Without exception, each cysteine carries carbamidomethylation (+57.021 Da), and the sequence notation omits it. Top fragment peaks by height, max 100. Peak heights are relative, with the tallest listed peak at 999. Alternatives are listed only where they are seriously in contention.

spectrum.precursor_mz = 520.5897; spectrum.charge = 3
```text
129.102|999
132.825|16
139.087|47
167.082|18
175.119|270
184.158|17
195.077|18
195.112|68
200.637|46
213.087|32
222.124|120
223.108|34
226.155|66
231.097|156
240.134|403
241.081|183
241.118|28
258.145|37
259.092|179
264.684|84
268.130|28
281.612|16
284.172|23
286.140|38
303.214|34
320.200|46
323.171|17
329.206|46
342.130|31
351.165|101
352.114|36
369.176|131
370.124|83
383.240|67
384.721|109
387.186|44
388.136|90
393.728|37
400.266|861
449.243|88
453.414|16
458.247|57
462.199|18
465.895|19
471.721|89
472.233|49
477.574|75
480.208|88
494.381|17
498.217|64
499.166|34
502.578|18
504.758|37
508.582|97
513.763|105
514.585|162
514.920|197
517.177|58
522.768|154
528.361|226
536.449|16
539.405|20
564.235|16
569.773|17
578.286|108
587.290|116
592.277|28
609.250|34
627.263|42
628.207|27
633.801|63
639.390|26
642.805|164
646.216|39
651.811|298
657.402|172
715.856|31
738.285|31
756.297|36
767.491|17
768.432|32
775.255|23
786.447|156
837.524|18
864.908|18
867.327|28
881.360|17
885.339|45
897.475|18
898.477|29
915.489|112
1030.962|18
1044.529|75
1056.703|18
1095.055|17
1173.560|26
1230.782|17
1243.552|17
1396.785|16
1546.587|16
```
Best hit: EKEEEEEEKPKR 99%
PTMs: none
Mass error: -0.1 ppm
Bond coverage: 11 of 11
Residues whose order the peaks leave open: none
Fragment matches:
400.266 → y3
240.134 → b2-H2O
651.811 → y10++
175.119 → y1
528.361 → y4
514.920 → parent-H2O+++ isotope
241.081 → int(EE-H2O)
259.092 → int(EE)
657.402 → y5
642.805 → y10-H2O++
514.585 → parent-H2O+++
786.447 → y6
231.097 → int(EE-CO)
522.768 → y8++
369.176 → b3-H2O
587.290 → y9++
915.489 → y7
384.721 → y6-H2O++
578.286 → y9-H2O++
513.763 → y8-H2O++
388.136 → int(EEE)
449.243 → y7-H2O++
264.684 → y4++
370.124 → int(EEE-H2O)
477.574 → y11+++
1044.529 → y8
383.240 → y3-NH3
226.155 → int(KP)
498.217 → b4-H2O
517.177 → int(EEEE)
458.247 → y7++
320.200 → y5-H2O++
200.637 → y3++
329.206 → y5++
885.339 → b7-H2O
387.186 → b3
627.263 → b5-H2O
393.728 → y6++
258.145 → b2
756.297 → b6-H2O
303.214 → y2
768.432 → y6-H2O
715.856 → y11++
241.118 → b2-NH3
639.390 → y5-H2O
897.475 → y7-H2O

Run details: The sample was sourced from Homo sapiens. Conditions of this sample: clinical group: histologically normal; time: adult; material: prostate; extract: basic reversed-phase peptide fractionation; method: basic reversed-phase fractionation, LTQ Orbitrap Elite; fraction: 03. Enzyme used for proteolysis: trypsin. Acquired with HCD fragmentation.